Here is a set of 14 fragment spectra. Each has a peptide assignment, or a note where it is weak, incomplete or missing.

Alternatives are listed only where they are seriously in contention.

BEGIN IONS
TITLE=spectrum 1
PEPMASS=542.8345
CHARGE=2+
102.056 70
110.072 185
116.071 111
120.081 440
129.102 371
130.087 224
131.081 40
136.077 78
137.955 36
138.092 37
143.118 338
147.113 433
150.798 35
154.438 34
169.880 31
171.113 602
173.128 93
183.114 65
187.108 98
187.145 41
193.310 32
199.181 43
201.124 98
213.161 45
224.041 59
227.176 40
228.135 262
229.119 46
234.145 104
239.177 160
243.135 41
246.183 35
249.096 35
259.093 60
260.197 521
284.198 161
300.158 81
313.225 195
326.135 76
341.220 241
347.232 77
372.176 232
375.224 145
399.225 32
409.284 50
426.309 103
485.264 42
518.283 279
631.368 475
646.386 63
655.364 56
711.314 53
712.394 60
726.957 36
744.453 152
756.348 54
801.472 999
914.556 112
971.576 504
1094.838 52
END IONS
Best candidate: LGLGLIE[+14.0157]DIK [high, 90%]
Modifications: methylation on E7 | Intensity explained: 71% | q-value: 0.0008 | Protein's organism: Bacillus subtilis | Measured neutral mass: 1083.654 Da
Labelled peaks:
y7	801.472
b2	171.113
y2	260.197
y9	971.576
y5	631.368
y1	147.113
y1-18	129.102
a2	143.118
y4	518.283
GLG internal	228.135
b4	341.220
IE[+14.0157]D internal	372.176
y1-17	130.087
a4	313.225
b3	284.198
y6	744.453
y3	375.224
y8	914.556
DI-28 internal	201.124
E[+14.0157]D internal	259.093
DI internal	229.119
LI-28 internal	199.181
LIE[+14.0157]D internal	485.264
LI internal	227.176

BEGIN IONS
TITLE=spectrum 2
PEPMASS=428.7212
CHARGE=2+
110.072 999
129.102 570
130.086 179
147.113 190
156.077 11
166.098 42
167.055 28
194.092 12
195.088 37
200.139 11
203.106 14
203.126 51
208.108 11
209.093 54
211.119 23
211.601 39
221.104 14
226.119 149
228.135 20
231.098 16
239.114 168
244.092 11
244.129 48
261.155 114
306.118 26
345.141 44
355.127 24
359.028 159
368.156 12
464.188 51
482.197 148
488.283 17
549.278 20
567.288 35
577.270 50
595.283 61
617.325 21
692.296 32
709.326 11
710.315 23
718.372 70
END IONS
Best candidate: HTENLNK via the M+1 peak [very high, 99%]
Modifications: none | Intensity explained: 81% | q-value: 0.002 | Protein's organism: Bacillus subtilis | Measured neutral mass: 855.428 Da (M+1 peak)
Labelled peaks:
imm H	110.072
y1-18	129.102
y1	147.113
y1-17	130.086
b2	239.114
b4	482.197
y2	261.155
y6	718.372
b5	595.283
b4-18	464.188
b5-18	577.270
y2-17	244.129
TEN internal	345.141
a5	567.288
b6-17	692.296
a2	211.119
y5	617.325
NL internal	228.135
y4	488.283
TE internal	231.098
b2-18	221.104
b3	368.156
b6	709.326
EN internal	244.092
NL-28 internal	200.139

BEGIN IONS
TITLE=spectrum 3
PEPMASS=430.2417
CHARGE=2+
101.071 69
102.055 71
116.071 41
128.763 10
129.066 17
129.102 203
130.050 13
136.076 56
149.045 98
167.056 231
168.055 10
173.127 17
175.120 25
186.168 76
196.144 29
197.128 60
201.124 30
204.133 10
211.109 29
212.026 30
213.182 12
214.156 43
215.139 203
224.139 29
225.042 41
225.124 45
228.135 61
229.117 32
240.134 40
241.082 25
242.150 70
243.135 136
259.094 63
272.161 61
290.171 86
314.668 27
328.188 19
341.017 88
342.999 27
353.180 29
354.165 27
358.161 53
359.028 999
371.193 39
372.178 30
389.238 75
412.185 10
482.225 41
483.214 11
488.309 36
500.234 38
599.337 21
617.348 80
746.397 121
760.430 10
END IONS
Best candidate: IEEVVE[+14.0157]K [high, 90%]
Modifications: methylation on E6 | Intensity explained: 33% | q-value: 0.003 | Protein's organism: Bacillus subtilis | Measured neutral mass: 858.469 Da
Labelled peaks:
y1-18	129.102
a2	215.139
b2	243.135
y6	746.397
y2	290.171
y5	617.348
y3	389.238
imm E	102.055
y2-18	272.161
EEV internal	358.161
b2-18	225.124
y4	488.309
b3	372.178
b3-18	354.165
y5-18	599.337
EVV internal	328.188

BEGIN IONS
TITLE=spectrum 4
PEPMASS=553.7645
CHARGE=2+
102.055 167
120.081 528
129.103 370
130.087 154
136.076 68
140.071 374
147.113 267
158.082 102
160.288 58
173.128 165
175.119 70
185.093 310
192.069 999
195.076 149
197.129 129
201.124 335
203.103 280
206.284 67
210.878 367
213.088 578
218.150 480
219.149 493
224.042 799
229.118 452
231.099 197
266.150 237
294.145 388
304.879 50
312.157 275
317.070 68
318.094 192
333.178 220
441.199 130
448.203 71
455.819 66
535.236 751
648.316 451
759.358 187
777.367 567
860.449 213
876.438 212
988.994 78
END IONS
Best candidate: ETVEISDDAK [very high, 99%]
Modifications: none | Intensity explained: 52% | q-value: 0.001 | Protein's organism: Bacillus subtilis | Measured neutral mass: 1105.514 Da
Labelled peaks:
y5	535.236
b2-18	213.088
y7	777.367
y2	218.150
VE internal	229.118
y6	648.316
y1-18	129.103
y2-17	201.124
a2	203.103
b3-18	312.157
y1	147.113
y3	333.178
y8	876.438
b2	231.099
SDD internal	318.094
y7-18	759.358
a1	102.055
y1-17	130.087
b4-18	441.199
y4	448.203

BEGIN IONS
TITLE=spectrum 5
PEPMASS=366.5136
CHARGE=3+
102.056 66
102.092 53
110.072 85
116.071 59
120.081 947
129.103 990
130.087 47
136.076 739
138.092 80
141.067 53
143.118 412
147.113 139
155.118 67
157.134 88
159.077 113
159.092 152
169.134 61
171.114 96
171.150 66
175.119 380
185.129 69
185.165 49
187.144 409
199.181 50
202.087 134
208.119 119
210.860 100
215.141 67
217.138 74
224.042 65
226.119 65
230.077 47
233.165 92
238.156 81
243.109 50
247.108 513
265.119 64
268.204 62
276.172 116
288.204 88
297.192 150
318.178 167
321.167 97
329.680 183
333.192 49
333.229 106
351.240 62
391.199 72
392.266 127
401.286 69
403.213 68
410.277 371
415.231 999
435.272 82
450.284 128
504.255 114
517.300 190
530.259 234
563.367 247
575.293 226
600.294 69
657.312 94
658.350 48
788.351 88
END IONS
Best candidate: EYFKDPE[+14.0157]R [high, 90%]
Modifications: methylation on E7 | Intensity explained: 38% | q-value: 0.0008 | Protein's organism: Bacillus subtilis | Measured neutral mass: 1096.519 Da
Labelled peaks:
y3	415.231
imm F	120.081
imm Y	136.076
y1	175.119
y4	530.259
y5^2+	329.680
y2	318.178
y3^2+	208.119
y5-17^2+	321.167
FKD internal	391.199
y6^2+	403.213
a1	102.056
a2	265.119
y5	658.350

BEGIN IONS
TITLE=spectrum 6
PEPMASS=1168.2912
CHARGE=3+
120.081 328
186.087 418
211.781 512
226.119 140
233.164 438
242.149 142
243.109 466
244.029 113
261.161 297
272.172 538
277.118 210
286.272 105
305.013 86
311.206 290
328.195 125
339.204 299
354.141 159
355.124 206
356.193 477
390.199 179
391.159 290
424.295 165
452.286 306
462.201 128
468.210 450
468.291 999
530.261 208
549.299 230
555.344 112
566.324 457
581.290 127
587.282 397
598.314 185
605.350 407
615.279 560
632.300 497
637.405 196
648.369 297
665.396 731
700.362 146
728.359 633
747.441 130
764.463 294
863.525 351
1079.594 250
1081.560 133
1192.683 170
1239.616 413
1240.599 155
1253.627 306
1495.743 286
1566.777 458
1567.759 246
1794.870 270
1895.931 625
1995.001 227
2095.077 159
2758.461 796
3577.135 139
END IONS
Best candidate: IFENAGIPAGLLNVVVTDIAEIGDSFVE[+14.0157]HPVPR [very low, 30%]
Measured neutral mass: 3501.852 Da
Labelled peaks:
y4	468.291
y26	2758.461
b7-17	728.359
y17	1895.931
b6-17	615.279
y2	272.172
b6	632.300
NAGI internal	356.193
NAG internal	243.109
y14	1566.777
PAGLLN internal	566.324
a2	233.164
NA internal	186.087
y5	605.350
imm F	120.081
y11	1253.627
PAGLL internal	452.286
b2	261.161
FEN internal	391.159
y13	1495.743
y16	1794.870
y18	1995.001
FE internal	277.118
b3	390.199
AGI internal	242.149
PAG internal	226.119
y9	1081.560

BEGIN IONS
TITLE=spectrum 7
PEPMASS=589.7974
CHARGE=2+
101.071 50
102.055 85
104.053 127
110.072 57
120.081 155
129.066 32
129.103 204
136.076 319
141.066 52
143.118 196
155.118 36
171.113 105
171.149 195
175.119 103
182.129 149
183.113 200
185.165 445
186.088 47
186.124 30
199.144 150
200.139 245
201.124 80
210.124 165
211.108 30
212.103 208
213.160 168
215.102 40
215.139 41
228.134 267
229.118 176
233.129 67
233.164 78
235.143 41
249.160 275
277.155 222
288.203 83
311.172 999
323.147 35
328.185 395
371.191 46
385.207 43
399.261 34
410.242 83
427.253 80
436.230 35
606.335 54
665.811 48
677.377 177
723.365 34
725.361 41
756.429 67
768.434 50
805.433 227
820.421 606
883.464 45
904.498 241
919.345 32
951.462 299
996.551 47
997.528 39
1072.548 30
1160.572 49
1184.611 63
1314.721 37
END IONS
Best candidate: QVMPYE[+14.0157]ELR [low, 45%] / QVMPYEE[+14.0157]LR [low, 45%]
Protein's organism: Bacillus subtilis | Measured neutral mass: 1177.580 Da
Labelled peaks (first sequence):
y6	820.421
imm Y	136.076
y7	951.462
b2	228.134
a2	200.139
b2-18	210.124
imm M	104.053
y1	175.119
imm E	102.055
y2	288.203
a1	101.071
y5	723.365
b2-17	211.108

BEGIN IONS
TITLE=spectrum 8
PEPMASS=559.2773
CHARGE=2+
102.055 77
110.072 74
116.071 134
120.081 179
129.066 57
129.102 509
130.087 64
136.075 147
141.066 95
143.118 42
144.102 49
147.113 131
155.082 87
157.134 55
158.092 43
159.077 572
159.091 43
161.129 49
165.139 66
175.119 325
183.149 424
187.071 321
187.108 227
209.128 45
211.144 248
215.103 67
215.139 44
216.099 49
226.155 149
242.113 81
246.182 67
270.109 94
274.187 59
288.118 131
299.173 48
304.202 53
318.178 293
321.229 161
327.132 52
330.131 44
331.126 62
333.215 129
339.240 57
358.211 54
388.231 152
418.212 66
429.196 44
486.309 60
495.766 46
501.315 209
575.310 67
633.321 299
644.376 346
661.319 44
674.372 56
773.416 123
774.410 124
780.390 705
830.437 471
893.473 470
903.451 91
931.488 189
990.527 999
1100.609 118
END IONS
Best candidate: DATGEE[+14.0157]LNVR [high, 90%]
Modifications: methylation on E6 | Intensity explained: 31% | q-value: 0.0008 | Protein's organism: Bacillus subtilis | Measured neutral mass: 1116.540 Da
Labelled peaks:
a2	159.077
y7	830.437
y5	644.376
y1	175.119
b2	187.071
y4	501.315
y8	931.488
y3	388.231
b3	288.118
y6	773.416
b3-18	270.109
imm E	102.055
y2	274.187
b4-18	327.132
GEE[+14.0157] internal	330.131
y1-17	158.092

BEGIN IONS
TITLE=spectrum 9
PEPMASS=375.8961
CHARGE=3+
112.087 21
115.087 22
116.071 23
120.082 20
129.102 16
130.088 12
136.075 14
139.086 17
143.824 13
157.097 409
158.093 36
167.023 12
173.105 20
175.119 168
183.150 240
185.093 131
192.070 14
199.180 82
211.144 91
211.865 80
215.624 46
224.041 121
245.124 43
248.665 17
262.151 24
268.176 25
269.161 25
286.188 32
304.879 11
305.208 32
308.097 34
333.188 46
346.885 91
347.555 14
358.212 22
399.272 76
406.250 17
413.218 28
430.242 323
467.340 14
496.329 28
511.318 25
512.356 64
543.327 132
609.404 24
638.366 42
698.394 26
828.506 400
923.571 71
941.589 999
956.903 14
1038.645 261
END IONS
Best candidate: no peptide assigned
Measured neutral mass: 1124.666 Da

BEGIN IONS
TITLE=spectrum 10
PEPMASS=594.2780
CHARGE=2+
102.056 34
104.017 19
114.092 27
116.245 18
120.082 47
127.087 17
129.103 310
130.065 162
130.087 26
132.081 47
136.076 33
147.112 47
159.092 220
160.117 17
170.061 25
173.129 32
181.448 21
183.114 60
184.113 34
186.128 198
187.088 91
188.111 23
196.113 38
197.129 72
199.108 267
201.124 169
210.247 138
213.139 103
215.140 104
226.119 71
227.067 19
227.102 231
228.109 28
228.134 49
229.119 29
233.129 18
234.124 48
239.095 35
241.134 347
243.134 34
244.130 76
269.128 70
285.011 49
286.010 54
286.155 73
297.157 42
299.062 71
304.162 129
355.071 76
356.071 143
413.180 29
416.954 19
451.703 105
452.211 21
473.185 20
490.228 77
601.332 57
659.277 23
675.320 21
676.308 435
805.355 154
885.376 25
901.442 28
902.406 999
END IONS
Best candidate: WVPEWGEQ[+0.9840]R [very high, 99%]
Modifications: deamidation on Q8 | Intensity explained: 37% | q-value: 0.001 | Protein's organism: Bacillus subtilis | Measured neutral mass: 1186.541 Da
Labelled peaks:
y7	902.406
y5	676.308
imm W	159.092
y6	805.355
y2	304.162
y7^2+	451.703
y4	490.228
b2	286.155
imm E	102.056
y7-17	885.376
y5-17	659.277

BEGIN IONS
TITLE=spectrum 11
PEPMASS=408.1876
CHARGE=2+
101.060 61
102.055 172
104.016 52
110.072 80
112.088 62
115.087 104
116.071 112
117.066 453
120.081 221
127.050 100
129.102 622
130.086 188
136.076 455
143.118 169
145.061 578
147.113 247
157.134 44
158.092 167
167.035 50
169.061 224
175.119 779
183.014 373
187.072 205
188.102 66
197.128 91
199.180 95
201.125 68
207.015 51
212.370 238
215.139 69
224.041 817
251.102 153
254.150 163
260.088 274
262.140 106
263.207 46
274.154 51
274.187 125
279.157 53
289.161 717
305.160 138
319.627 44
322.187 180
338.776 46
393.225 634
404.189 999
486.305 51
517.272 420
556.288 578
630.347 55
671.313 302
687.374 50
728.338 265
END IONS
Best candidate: SGN[+0.9840]YAFR [very high, 99%]
Modifications: deamidation on N3 | Intensity explained: 42% | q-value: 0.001 | Protein's organism: Bacillus subtilis | Measured neutral mass: 814.361 Da
Labelled peaks:
y1	175.119
y3	393.225
b2	145.061
y4	556.288
imm Y	136.076
a2	117.066
y5	671.313
b3	260.088
y6	728.338
imm F	120.081
y2	322.187
y1-17	158.092
y2-17	305.160
b2-18	127.050
imm R-17	112.088

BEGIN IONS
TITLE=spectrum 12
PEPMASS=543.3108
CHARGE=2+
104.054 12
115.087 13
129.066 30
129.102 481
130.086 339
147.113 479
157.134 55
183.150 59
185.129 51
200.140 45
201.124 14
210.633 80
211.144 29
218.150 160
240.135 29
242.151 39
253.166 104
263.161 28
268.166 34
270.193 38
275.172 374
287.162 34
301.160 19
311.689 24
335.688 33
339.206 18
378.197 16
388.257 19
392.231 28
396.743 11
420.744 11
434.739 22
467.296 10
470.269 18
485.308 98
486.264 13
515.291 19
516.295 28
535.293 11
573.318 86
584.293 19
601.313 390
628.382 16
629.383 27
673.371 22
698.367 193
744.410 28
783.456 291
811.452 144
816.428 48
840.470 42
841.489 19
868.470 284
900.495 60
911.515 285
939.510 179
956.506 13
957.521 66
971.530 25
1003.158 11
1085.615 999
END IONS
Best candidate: LRE[+14.0157]GMPIGAK [high, 90%]
Modifications: methylation on E3 | Intensity explained: 87% | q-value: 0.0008 | Protein's organism: Bacillus subtilis | Measured neutral mass: 1084.607 Da
Labelled peaks:
prec	1085.615
y1-18	129.102
y1	147.113
b5	601.313
y3	275.172
y1-17	130.086
a7	783.456
a9	911.515
b8	868.470
b6	698.367
b9	939.510
y2	218.150
b7	811.452
b2-17	253.166
y5	485.308
a5	573.318
PI-28 internal	183.150
y8	816.428
y2-18	200.140
IGA internal	242.151
b2	270.193
PIG internal	268.166
GA internal	129.066
PI internal	211.144
b8^2+	434.739
y7	673.371
y4	388.257
b5^2+	301.160
b4	470.269
PIGA internal	339.206
y2-17	201.124
imm M	104.054

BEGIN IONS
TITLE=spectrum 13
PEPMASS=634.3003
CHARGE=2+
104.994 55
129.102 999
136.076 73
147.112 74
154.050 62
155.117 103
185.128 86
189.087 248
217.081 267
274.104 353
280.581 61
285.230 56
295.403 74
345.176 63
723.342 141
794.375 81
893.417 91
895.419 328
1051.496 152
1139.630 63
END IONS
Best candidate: SEGVTATTGW[+15.9949]SR [very low, 35%]
Measured neutral mass: 1266.586 Da
Labelled peaks:
b3	274.104
y8	895.419
b2	217.081
a2	189.087
y10	1051.496
y6	723.342
y7	794.375

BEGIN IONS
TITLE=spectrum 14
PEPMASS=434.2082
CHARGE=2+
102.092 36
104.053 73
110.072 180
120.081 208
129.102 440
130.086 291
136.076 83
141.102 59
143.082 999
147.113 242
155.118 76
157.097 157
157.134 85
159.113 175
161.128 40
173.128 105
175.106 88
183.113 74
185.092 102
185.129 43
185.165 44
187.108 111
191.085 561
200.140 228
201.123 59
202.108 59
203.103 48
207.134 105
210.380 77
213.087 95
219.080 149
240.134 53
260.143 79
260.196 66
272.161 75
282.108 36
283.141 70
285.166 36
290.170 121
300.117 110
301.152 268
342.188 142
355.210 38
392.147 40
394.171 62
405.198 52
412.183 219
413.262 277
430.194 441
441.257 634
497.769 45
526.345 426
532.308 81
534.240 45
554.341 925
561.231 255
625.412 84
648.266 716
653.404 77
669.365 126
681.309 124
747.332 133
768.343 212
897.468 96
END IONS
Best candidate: VSFEDE[+14.0157]K [low, 40%]
Measured neutral mass: 866.402 Da
Labelled peaks:
y1-18	129.102
y1-17	130.086
y1	147.113
y6	768.343
imm F	120.081
a2	159.113
y5	681.309
y2	290.170
b2	187.108
y2-18	272.161
y3	405.198
y4	534.240

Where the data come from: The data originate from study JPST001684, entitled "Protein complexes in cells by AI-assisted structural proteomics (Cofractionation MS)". The sample material stems from Bacillus subtilis subsp. subtilis str. 168. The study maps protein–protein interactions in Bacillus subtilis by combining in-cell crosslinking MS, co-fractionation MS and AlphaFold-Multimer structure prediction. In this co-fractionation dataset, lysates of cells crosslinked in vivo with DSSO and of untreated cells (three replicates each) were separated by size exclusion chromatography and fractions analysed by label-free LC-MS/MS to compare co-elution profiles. Enzyme used for proteolysis: trypsin. The data come from Q Exactive.